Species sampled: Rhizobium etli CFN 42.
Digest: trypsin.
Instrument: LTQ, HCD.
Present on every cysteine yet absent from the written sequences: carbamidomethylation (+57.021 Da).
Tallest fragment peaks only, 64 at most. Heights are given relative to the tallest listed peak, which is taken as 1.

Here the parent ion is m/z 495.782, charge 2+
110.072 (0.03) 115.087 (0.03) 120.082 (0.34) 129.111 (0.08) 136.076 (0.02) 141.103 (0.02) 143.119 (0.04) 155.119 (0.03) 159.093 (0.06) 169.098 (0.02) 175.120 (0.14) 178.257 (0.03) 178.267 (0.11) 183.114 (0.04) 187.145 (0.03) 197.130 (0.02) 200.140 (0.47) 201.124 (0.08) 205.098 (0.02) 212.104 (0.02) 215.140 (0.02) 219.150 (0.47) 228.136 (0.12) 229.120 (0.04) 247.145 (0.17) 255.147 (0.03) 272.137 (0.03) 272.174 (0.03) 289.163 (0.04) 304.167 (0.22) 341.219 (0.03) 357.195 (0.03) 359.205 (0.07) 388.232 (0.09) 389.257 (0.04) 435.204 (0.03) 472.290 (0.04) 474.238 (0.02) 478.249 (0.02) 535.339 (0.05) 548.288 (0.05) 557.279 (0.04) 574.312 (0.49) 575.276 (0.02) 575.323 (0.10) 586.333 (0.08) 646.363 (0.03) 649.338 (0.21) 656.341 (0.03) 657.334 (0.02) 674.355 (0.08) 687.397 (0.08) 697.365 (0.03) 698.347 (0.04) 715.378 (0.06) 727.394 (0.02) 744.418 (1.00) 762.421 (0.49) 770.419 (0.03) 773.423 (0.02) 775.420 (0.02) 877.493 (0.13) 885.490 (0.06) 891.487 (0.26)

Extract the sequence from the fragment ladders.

Precursor m/z 495.782, charge 2+, neutral mass 989.549 Da.

Take water plus a proton (19.018) as the start and read the y series from the C-terminus:
y1 175.120: +156.102 = R
y2 289.163: +114.043 = N
y3 388.232: +99.069 = V
y4 574.312: +186.080 = W
y5 687.397: +113.085 = L/I
y6 744.418: +57.021 = G
y7 891.487: +147.069 = F
MH+ - last y ion: 99.07 = V

We read the b series from the N-terminus, starting from a proton (1.007):
b2 247.145: +246.138 = maybe F + V; order not shown
b3 304.167: +57.022 = G

matched_peptide = VFGIWVNR; calculated_mass = 989.545 Da. The steps do not tell L from I, so the letters chosen there are not shown by the ladders.

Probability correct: 99%
Labelled peaks:
744.418	y6
574.312	y4
219.150	a2
120.082	imm F
891.487	y7
304.167	b3
247.145	b2
175.120	y1
388.232	y3
687.397	y5
159.093	imm W
289.163	y2
357.195	GIW internal
272.137	y2-NH3
205.098	FG internal
727.394	y6-NH3
Likely co-fragmented peptide: TPFTGAVVENLSPR/3 at m/z 496.60, with y2 272.174, y3 359.205, y4 472.290, y5 586.333, b7 674.355, y6 715.378, b8 773.423